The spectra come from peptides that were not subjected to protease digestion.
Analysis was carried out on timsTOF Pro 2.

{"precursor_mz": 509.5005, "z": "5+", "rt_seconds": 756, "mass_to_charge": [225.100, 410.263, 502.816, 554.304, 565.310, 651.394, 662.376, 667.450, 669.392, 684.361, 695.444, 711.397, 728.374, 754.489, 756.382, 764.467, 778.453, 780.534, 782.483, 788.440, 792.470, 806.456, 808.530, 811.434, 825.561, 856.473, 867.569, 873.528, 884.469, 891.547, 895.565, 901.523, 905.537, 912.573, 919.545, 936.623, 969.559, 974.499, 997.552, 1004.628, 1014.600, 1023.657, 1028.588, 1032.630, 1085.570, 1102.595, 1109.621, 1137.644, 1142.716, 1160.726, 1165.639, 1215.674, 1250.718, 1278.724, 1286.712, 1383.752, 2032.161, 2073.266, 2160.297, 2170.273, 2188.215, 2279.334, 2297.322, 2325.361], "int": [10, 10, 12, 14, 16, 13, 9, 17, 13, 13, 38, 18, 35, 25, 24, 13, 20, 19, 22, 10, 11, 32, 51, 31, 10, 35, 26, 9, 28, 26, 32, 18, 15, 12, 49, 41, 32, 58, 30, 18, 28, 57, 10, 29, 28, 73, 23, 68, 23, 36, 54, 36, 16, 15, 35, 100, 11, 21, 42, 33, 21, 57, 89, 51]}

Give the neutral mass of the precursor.
Result 2542.466 Da; calc: (m/z − 1.00728) × 5.

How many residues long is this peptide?
Its length is 22 residues.

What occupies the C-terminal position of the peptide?
Serine, i.e. S.

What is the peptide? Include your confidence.
HSPSRKLILKPAIKYTRPTHLS (confident, 99%)

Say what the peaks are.
- y_5+, 554.304
- y_7+, 811.434
- y_8+, 974.499
- y_9+, 1102.595
- y_10+, 1215.674
- y_11+, 1286.712
- y_12+, 1383.752
- b_2+, 225.100
- b_7+, 806.456
- b_8+, 919.545
- b_9+, 1032.630
- b_10+, 1160.726
- b_20+, 2325.361
- y_9-NH3+, 1085.570
- b_7-H2O+, 788.440
- b_8-H2O+, 901.523
- b_9-H2O+, 1014.600
- b_10-H2O+, 1142.716
- b_19-H2O+, 2170.273
- a_8+, 891.547
- a_9+, 1004.628
- internal PSRKLI, 695.444

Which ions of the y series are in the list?
y5, y7, y8, y9, y10, y11 and y12.

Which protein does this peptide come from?
Microtubule-associated protein 2 (Map2, P15146), residues 1486 to 1507.

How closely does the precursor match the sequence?
The mass error is -7.8 ppm, as the calculated m/z is 509.5045.